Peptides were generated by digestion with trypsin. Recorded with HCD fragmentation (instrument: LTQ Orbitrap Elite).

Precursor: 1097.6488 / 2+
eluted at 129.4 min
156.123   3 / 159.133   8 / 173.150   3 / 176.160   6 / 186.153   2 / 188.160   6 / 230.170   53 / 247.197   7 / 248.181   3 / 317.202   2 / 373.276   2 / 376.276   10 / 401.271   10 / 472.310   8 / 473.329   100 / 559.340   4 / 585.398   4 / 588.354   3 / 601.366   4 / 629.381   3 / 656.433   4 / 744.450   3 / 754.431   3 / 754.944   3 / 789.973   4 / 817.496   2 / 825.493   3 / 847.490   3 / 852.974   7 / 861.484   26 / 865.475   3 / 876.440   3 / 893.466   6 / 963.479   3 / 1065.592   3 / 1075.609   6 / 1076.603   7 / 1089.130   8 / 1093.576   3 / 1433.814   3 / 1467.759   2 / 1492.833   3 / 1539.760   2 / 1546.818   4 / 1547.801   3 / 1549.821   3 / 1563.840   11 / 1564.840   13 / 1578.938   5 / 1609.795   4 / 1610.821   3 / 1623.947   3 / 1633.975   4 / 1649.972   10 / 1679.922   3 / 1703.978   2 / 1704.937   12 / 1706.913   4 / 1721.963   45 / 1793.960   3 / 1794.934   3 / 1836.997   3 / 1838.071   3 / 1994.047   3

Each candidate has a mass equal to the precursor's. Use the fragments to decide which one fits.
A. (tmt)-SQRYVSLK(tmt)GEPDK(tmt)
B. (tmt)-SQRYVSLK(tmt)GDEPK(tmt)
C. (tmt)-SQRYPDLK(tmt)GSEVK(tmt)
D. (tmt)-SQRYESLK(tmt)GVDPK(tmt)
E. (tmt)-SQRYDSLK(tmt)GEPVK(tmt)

Candidate D: (tmt)-SQRYESLK(tmt)GVDPK(tmt). Ion matches (b and y): 5 for A, 6 for B, 4 for C, 11 for D and 3 for E.

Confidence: 0.99
Peak annotations: 230.170 tag ion, 317.202 b(1), 376.276 y(1), 473.329 y(2), 588.354 y(3), 601.366 b(3), 629.381 internal K(tmt)GVD, 744.450 y(5), 754.431 b(9)++, 852.974 b(11)-NH3++, 861.484 b(11)++, 865.475 a(5), 876.440 b(5)-NH3, 893.466 b(5), 963.479 b(6)-NH3, 1065.592 a(7), 1089.130 precursor-NH3++, 1093.576 b(7), 1433.814 b(8)-NH3, 1703.978 b(11)-H2O, 1704.937 b(11)-NH3, 1721.963 b(11)